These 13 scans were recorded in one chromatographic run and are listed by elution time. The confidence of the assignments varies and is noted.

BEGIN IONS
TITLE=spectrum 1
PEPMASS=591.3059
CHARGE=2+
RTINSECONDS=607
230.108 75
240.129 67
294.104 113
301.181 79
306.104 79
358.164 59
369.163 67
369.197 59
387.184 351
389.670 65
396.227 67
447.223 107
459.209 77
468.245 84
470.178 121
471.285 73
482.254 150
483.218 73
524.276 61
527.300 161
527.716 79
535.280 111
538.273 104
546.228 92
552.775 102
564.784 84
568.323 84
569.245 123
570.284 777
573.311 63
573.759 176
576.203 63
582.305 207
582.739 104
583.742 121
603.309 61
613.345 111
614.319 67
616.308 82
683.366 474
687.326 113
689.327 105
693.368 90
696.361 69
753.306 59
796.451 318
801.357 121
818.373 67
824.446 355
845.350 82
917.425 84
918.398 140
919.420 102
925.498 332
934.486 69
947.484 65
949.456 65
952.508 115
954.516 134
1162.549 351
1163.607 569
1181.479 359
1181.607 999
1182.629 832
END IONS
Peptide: none found

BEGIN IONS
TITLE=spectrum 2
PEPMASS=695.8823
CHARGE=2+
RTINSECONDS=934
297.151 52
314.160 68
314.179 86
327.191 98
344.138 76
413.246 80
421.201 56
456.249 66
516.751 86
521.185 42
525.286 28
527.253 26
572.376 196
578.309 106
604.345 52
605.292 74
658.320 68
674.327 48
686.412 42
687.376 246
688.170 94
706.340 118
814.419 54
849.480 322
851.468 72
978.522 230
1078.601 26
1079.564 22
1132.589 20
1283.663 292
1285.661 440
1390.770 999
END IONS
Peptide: ANKVEYNNVVIK
Posterior probability: 0.95
Explained intensity: 31%
Identified fragments: 849.480 y7; 687.376 precursor-17^2; 978.522 y8; 572.376 y5; 314.179 b3; 516.751 b9^2; 413.246 b4; 297.151 b3-17; 686.412 y6

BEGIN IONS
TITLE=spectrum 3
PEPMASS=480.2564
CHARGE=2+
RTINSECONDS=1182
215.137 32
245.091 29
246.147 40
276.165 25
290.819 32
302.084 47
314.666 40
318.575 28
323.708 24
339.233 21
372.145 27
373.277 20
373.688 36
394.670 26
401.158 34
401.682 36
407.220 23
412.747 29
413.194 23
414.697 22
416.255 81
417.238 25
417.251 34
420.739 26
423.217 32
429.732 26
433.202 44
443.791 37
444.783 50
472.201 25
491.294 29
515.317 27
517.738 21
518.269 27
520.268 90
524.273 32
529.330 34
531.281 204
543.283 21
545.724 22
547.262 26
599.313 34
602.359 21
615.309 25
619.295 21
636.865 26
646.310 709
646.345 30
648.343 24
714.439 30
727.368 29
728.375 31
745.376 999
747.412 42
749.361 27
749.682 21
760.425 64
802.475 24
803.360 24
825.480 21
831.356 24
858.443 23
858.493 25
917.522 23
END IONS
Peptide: LTVDNGVNK
Posterior probability: 0.70
Identified fragments: 745.376 y7; 646.310 y6; 531.281 y5; 215.137 b2; 727.368 y7-18; 417.238 y4

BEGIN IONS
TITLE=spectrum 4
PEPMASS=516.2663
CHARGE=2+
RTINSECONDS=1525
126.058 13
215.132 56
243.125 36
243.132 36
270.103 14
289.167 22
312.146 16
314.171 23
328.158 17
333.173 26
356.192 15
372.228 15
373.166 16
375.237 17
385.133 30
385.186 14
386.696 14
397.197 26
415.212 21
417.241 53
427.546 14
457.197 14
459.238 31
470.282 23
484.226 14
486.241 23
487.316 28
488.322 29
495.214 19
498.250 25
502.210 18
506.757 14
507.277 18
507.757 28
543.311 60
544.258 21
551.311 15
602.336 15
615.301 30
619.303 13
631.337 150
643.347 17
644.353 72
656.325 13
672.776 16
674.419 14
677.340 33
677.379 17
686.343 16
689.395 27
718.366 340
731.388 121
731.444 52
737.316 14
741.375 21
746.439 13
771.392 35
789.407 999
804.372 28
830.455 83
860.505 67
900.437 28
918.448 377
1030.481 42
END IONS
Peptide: IEASDVLER
Posterior probability: 0.85
Explained intensity: 60%
Identified fragments: 789.407 y7; 918.448 y8; 718.366 y6; 631.337 y5; 417.241 y3; 243.132 b2; 771.392 y7-18; 615.301 b6; 900.437 y8-18; 507.757 precursor-17^2; 314.171 b3; 386.696 y7-17^2

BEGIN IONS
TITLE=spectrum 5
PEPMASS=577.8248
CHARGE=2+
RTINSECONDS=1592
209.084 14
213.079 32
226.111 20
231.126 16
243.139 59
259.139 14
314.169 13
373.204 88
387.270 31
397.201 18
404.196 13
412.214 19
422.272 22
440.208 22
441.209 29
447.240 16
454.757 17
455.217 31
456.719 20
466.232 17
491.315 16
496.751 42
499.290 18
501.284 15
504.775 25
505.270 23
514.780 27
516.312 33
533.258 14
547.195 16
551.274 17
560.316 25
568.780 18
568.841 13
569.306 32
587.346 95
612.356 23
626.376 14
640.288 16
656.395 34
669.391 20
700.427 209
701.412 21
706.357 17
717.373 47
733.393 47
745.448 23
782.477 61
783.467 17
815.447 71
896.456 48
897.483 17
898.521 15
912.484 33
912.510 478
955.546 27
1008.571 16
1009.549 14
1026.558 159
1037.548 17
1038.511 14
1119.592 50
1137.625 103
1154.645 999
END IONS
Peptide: KNPDIAELVR
Posterior probability: 0.99
Explained intensity: 65%
Identified fragments: 1154.645 precursor; 912.510 y8; 700.427 y6; 1026.558 y9; 587.346 y5; 815.447 y7; 243.139 b2; 516.312 y4; 569.306 precursor-17^2; 455.217 b4; 387.270 y3; 504.775 y9-18^2; 505.270 y9-17^2; 440.208 internal-NPDI; 499.290 y4-17; 551.274 b5-17; 314.169 internal-IAE

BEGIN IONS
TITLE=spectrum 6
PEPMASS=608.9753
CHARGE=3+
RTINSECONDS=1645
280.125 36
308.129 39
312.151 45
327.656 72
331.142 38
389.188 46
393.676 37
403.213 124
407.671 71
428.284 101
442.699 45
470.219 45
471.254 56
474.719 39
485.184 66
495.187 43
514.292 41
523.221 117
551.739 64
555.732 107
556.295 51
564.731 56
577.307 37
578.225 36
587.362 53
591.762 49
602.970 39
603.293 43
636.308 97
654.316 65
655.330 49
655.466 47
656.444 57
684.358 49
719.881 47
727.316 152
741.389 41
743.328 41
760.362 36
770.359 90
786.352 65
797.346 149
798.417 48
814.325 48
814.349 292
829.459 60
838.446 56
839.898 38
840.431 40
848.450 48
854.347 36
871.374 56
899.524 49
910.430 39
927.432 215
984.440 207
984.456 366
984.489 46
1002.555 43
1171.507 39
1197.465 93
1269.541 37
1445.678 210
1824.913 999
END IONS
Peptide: no reliable match

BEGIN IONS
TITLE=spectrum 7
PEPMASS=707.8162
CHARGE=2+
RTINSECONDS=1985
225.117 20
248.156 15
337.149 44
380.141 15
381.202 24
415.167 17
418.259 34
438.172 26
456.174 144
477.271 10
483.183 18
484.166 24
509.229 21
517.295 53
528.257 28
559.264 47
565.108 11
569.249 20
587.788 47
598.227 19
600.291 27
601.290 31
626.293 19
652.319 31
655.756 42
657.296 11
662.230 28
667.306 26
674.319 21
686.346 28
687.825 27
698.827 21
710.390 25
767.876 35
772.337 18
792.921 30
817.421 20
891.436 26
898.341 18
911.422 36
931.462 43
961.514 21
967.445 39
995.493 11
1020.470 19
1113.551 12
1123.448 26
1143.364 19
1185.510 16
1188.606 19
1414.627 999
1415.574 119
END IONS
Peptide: (-17.03)-QEGWNYHLEQK
Posterior probability: 0.75
Identified fragments: 517.295 y4; 587.788 y9^2; 931.462 y7; 652.319 y10^2; 1123.448 b9-17; 698.827 precursor-18^2; 817.421 y6; 598.227 b5; 898.341 b7

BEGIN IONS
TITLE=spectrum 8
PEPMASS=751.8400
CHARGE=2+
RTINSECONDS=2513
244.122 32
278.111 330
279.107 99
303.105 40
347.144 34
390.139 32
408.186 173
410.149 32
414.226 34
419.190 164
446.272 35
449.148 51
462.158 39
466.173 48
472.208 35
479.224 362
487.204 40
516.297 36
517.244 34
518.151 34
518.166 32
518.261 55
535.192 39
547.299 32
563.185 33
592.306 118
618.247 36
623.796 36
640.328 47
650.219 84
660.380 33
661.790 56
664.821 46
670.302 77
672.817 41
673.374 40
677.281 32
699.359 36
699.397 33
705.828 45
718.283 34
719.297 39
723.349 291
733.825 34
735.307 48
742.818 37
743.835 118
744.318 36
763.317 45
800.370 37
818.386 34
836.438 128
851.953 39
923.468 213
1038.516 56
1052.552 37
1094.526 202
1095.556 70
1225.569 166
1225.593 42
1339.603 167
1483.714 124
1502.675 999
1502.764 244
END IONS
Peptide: YNMGNSLMIAC(+57.02)TK
Posterior probability: 0.99
Explained intensity: 61%
Identified fragments: 1502.675 precursor; 479.224 y4; 278.111 b2; 723.349 y6; 923.468 y8; 1094.526 y10; 408.186 y3; 1339.603 y12; 1225.569 y11; 836.438 y7; 592.306 y5; 650.219 b6-17; 670.302 y12^2; 661.790 y12-17^2; 449.148 b4-17; 466.173 b4; 763.317 b7-17; 742.818 precursor-18^2; 563.185 b5-17; 390.139 internal-MGNS

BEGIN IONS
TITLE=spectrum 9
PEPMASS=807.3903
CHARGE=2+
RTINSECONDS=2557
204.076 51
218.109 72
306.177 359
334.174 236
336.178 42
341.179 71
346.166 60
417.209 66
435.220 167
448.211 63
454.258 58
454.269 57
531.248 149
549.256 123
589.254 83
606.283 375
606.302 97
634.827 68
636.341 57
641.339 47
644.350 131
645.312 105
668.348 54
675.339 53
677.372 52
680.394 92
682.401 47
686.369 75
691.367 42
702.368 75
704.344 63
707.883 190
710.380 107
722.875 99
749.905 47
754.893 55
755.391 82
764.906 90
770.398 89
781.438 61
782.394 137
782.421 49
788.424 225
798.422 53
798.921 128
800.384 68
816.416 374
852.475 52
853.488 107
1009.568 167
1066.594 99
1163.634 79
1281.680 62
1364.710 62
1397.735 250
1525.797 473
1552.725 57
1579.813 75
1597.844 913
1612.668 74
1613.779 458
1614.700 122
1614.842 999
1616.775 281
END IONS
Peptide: none found

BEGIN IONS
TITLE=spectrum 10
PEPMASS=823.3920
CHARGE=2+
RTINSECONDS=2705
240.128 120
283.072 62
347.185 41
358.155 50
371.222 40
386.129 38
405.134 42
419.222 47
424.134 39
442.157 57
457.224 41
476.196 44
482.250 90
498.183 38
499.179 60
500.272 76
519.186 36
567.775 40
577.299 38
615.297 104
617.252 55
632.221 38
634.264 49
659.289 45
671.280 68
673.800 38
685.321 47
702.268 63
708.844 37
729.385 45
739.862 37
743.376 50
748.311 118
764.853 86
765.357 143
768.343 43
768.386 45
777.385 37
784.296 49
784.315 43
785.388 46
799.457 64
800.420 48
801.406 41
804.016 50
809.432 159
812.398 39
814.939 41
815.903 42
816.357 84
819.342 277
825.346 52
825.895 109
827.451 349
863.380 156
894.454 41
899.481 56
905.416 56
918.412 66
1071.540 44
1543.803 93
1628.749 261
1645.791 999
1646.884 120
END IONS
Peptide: no reliable match

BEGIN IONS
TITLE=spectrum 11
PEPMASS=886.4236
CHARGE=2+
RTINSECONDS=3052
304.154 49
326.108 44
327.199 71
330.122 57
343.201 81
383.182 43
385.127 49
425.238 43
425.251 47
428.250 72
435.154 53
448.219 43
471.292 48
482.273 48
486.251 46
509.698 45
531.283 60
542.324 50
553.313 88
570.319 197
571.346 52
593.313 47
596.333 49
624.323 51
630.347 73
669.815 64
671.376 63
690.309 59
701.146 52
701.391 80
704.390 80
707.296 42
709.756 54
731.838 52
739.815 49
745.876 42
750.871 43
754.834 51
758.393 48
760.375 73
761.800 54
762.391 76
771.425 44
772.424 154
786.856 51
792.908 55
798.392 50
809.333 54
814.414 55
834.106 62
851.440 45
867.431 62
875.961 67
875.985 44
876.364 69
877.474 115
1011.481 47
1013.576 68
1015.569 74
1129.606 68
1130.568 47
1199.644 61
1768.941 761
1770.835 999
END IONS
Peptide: unidentified

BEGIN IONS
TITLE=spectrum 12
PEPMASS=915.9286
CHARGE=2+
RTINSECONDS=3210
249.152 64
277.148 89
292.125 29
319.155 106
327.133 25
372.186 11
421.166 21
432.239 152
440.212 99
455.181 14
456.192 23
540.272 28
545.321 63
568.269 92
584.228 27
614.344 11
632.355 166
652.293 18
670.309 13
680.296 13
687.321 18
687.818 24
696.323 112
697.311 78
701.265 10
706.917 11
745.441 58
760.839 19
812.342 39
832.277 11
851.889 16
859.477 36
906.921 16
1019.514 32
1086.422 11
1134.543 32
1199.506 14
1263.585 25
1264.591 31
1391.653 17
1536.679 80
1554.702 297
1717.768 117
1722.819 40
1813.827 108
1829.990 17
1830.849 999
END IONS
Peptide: unassigned

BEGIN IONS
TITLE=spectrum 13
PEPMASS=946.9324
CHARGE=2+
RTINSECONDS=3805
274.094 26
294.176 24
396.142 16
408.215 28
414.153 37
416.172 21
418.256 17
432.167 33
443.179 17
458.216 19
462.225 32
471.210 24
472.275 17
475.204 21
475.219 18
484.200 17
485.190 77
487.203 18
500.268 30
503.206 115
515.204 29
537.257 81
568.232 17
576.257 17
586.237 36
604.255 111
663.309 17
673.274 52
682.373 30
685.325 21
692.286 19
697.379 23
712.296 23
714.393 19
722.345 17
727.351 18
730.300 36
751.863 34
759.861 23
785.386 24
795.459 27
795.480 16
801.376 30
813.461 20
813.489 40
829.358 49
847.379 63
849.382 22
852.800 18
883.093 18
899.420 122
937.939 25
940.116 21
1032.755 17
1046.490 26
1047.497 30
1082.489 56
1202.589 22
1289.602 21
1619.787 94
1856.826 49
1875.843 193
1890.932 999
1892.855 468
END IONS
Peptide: no peptide assigned

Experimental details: Digested with trypsin.